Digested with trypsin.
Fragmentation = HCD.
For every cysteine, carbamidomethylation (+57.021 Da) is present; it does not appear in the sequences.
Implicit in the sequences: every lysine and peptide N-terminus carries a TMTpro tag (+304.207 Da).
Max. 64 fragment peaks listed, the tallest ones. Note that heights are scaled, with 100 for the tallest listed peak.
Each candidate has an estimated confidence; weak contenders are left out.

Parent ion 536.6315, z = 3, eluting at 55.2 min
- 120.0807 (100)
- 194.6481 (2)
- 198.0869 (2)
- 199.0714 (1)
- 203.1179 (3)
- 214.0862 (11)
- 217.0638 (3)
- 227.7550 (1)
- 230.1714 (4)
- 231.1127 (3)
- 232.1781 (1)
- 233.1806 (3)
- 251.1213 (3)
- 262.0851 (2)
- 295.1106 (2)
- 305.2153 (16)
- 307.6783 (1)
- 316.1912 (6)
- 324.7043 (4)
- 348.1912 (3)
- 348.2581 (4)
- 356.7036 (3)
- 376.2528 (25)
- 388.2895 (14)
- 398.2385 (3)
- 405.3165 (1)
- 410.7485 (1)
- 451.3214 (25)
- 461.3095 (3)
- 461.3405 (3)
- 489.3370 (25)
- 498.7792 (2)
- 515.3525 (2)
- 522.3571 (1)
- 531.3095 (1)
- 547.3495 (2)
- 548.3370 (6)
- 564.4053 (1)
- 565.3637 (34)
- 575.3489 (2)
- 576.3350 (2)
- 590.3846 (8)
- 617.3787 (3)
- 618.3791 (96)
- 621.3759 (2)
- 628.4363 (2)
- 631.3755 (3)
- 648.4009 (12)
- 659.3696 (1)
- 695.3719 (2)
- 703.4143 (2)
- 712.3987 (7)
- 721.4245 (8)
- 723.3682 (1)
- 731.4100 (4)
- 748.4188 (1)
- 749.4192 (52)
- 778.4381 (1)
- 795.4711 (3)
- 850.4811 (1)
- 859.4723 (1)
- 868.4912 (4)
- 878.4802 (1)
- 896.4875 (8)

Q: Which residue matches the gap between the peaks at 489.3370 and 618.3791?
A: A difference of 129.0421 is observed; it matches glutamate (E), residue mass 129.0426.

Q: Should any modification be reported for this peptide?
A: Yes, as follows: oxidation on M6.

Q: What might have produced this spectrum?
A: AIEMFM(ox)NK, 0.99

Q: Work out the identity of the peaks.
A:
120.0807  Imm-F
262.0851  int. M(ox)N
295.1106  int. FM(ox)
305.2153  whole tag
324.7043  y3-CH4SO^2
348.1912  y3-NH3^2
348.2581  a1
356.7036  y3^2
376.2528  b1
451.3214  y1
461.3405  a2
489.3370  b2
547.3495  y2-H2O
548.3370  y2-NH3
565.3637  y2
590.3846  a3
618.3791  b3
648.4009  y3-CH4SO
695.3719  y3-NH3
712.3987  y3
721.4245  a4
731.4100  b4-H2O
749.4192  b4
795.4711  y4-CH4SO
859.4723  y4
868.4912  a5
878.4802  b5-H2O
896.4875  b5

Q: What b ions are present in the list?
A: b1, b2, b3, b4 and b5.

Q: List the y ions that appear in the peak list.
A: y1, y2, y3 and y4.

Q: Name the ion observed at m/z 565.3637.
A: The signal at m/z 565.3637 is annotated y2: the last 2 residues (NK), charge 1+.

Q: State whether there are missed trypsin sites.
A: No site was missed.